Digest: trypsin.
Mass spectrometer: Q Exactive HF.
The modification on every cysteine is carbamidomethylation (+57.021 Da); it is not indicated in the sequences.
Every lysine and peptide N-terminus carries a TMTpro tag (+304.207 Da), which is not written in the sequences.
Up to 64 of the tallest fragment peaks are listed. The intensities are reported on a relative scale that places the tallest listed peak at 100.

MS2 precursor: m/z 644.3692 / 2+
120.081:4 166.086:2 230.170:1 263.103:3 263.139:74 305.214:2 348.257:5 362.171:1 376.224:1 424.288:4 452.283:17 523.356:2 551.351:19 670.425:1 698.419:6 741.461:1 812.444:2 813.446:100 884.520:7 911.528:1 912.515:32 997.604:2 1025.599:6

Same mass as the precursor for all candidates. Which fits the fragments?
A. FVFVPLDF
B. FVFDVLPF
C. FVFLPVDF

(B)
How many b and y ions match? 4 for A, 9 for B and 4 for C.

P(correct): 99%
Peak identities:
120.081,imm(F)
166.086,y1
263.103,internal FD
263.139,y2
305.214,intact tag
362.171,internal VFD
376.224,y3
424.288,a1
452.283,b1
523.356,a2
551.351,b2
670.425,a3
698.419,b3
813.446,b4
884.520,a5
912.515,b5
997.604,a6
1025.599,b6